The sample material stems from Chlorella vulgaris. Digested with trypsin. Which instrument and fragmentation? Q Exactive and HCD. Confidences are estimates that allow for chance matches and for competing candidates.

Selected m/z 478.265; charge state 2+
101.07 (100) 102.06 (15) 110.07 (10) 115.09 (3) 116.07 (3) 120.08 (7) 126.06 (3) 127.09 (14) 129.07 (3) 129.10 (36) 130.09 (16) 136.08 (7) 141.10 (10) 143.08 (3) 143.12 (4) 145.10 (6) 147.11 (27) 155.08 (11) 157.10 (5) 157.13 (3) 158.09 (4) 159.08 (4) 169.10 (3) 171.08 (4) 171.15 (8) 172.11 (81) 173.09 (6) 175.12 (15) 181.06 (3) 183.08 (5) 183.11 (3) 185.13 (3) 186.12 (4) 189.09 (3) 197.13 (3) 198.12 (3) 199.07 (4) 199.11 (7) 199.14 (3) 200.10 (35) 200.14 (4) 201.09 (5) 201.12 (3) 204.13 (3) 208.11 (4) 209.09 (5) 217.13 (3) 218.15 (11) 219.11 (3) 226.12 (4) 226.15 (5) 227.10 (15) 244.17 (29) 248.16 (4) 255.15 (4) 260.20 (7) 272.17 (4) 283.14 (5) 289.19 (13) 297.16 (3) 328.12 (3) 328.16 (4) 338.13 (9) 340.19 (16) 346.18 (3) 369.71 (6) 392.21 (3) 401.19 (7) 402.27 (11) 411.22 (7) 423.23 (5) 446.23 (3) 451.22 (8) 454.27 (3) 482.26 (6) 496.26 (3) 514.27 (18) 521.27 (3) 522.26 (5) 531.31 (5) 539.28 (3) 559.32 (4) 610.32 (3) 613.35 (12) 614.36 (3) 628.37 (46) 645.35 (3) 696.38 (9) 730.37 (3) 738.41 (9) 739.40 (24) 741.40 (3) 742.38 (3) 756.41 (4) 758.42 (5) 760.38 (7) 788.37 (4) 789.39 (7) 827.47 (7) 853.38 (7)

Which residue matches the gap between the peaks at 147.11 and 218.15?
Subtraction gives 71.04, which matches the residue mass of alanine (A) (71.04).

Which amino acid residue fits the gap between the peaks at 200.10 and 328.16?
Gap: 128.06 | Match: glutamine (Q) | Residue mass: 128.06

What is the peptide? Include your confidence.
[Carbamidomethyl]-AAQPELAAK
Probability: 0.85

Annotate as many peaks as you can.
| m/z | ion |
|---|---|
| 101.07 | a1 |
| 172.11 | a2 |
| 628.37 | y6 |
| 129.10 | y1-H2O |
| 200.10 | b2 |
| 147.11 | y1 |
| 739.40 | y7-NH3 |
| 130.09 | y1-NH3 |
| 340.19 | internal PEL |
| 227.10 | internal PE |
| 102.06 | imm E |
| 289.19 | y3 |
| 402.27 | y4 |
| 218.15 | y2 |
| 738.41 | y7-H2O |
| 411.22 | internal PELA |
| 827.47 | y8 |
| 199.11 | internal PE-CO |
| 482.26 | internal PELAA |
| 369.71 | y7-H2O^2 |
| 531.31 | y5 |
| 209.09 | internal PE-H2O |
| 226.12 | internal QP |
| 328.16 | b3 |
| 200.14 | y2-H2O |
| 129.07 | b1 |
| 201.12 | y2-NH3 |
| 115.09 | internal AA-CO |
| 143.08 | internal AA |
| 297.16 | internal AQP |
| 185.13 | internal LA |
| 198.12 | internal QP-CO |
| 157.13 | internal LA-CO |